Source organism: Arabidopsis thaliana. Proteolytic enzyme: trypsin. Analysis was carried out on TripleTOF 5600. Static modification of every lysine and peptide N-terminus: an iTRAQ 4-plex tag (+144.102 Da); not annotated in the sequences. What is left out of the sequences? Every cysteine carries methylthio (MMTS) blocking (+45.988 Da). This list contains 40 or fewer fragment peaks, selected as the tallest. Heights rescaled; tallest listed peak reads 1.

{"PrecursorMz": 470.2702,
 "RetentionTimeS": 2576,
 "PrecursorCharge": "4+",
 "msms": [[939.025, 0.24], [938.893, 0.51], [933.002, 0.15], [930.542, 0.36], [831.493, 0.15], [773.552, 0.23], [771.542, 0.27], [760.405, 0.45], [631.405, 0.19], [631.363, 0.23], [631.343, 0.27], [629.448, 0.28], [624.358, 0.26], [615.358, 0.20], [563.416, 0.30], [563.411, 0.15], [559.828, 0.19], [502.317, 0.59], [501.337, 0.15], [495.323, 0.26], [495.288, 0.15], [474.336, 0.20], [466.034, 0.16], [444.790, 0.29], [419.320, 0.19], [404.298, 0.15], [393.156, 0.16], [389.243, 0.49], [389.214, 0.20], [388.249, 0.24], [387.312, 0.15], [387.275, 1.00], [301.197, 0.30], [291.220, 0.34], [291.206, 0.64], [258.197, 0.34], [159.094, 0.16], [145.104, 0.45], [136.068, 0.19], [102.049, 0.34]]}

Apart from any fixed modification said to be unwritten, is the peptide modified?
No reportable modification.

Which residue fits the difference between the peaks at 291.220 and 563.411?
They sit 272.191 apart, and that matches lysine (K) with an iTRAQ 4-plex tag (residue mass 272.197).

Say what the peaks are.
  291.220 y1 +K
  563.411 y2 +K
  773.552 y4 +PL
  387.275 y4 2+
  444.790 y5 2+ +D
  495.323 y6 2+ +T
  559.828 y7 2+ +E
  624.358 y8 2+ +E
  258.197 b1 +I
  502.317 b3 +ML
  631.363 b4 +E
  760.405 b5 +E
  615.358 y8-H2O 2+

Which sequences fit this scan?
#1 IMLEEETDPLKK (confidence 0.99)